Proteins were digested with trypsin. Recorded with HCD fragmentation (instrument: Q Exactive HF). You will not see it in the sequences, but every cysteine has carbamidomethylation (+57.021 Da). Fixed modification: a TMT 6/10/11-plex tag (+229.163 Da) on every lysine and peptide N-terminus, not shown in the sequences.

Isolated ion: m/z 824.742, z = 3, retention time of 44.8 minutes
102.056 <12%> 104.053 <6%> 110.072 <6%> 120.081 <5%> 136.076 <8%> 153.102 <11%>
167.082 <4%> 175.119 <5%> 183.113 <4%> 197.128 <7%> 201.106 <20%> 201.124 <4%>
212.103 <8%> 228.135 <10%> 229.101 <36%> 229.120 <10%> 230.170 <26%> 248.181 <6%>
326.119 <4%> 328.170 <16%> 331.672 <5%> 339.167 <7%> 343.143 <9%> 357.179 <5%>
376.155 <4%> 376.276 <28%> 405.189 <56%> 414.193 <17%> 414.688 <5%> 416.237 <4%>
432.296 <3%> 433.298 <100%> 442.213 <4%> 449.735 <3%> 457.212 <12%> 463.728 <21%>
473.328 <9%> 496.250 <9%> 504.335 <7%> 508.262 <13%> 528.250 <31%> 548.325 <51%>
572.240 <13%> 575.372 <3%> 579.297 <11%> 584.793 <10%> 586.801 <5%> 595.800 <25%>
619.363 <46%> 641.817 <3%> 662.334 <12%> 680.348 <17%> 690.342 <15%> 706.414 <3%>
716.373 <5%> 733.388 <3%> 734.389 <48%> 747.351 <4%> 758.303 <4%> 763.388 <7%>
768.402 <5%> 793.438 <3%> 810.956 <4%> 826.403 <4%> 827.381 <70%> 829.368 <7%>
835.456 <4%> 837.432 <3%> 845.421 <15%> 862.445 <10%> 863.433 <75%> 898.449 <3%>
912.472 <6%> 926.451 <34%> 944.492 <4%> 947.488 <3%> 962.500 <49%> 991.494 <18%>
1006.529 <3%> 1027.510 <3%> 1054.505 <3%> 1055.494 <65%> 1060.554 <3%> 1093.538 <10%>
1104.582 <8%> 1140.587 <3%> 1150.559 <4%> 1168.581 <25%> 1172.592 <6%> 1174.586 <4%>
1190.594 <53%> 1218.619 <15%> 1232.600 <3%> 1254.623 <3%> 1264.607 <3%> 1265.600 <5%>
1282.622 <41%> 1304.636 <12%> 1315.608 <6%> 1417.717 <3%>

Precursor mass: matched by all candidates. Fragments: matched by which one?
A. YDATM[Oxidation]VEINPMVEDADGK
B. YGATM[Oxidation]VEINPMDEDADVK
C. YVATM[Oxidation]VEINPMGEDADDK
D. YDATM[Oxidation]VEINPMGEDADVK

YDATM[Oxidation]VEINPMVEDADGK, choice A. Matched b and y ions by option: 20 for A, 1 for B, 1 for C and 15 for D.

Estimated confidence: 0.99
Annotated peaks:
433.298,y2
863.433,y6
827.381,b5
1055.494,b7
1190.594,y9
548.325,y3
962.500,y7
734.389,y5
619.363,y4
1282.622,b9
229.101,int PM
926.451,b6
376.276,y1
230.170,tag ion
595.800,y9^2
1168.581,b8
201.106,int PM-28
991.494,b7-64
680.348,b4
328.170,int PMV
1218.619,b9-64
845.421,y6-18
508.262,b2
572.240,int PMVED
662.334,b4-18
1304.636,y10
457.212,int PMVE
102.056,immonium E
579.297,b3
229.120,int VE
228.135,int IN
1093.538,y8
343.143,int NPM
1104.582,b8-64
136.076,immonium Y
212.103,int NP
763.388,b5-64
339.167,int EIN-18
1172.592,y9-18
104.053,immonium M
1265.600,b9-17
716.373,y5-18
357.179,int EIN
586.801,y9-18^2
944.492,y7-18
201.124,int VE-28
1150.559,b8-18
376.155,int M[Oxidation]VE
442.213,int NPMV
1417.717,y11
1254.623,a9
1264.607,b9-18
1140.587,a8